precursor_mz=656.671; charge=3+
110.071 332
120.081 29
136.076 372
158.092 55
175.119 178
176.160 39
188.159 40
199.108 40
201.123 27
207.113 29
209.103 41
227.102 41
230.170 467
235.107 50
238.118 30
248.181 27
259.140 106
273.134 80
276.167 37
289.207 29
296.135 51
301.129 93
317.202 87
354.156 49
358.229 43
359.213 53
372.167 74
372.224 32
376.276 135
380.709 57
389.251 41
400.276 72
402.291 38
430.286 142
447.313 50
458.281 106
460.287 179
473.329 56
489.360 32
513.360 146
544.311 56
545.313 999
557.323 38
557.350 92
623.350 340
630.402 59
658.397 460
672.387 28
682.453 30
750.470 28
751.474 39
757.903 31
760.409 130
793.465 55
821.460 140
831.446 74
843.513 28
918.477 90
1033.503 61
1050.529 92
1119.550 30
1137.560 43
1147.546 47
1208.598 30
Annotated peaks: immonium H (110.071) | immonium Y (136.076) | y1-NH3 (158.092) | y1 (175.119) | int. YA-CO (207.113) | int. AH (209.103) | tag ion (230.170) | int. YA (235.107) | y2-NH3 (259.140) | int. HY-CO (273.134) | y2 (276.167) | a1 (289.207) | int. SAH (296.135) | int. HY (301.129) | b1 (317.202) | int. AHY (372.167) | y3-NH3 (372.224) | y6++ (380.709) | y3 (389.251) | a2 (402.291) | b2 (430.286) | y4 (460.287) | b3 (545.313) | y5 (623.350) | a4 (630.402) | b4 (658.397) | y6 (760.409) | a5 (793.465) | b5 (821.460) | y7 (831.446) | y8 (918.477) | y9 (1033.503) | b7 (1050.529) | b8-H2O (1119.550) | b8 (1137.560) | y10 (1147.546) | b9 (1208.598)
Proposed peptide: [TMT6plex]-SLDLYNDSAHYALTR
Match confidence: 99%
Modified residues: a TMT 6/10/11-plex tag on the N-terminus; Chemical formula: C84[13C]4H135N22[15N]O28; Theoretical neutral mass: 1966.9951 Da; Matched intensity: 79%; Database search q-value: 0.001; Measured neutral mass: 1966.991 Da; Peptide ends: one end was not made by the enzyme; Order not fixed by the main ion series: none

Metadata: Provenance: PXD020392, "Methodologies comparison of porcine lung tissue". The sample under study is from Sus scrofa domesticus. Conditions of this sample: material: lung tissue; tmt mix: control and hydrogen sulfide inhalation lung samples; fraction: fraction 4. Peptides were generated by digestion with trypsin. How were the spectra acquired? On Orbitrap Fusion Lumos, using HCD.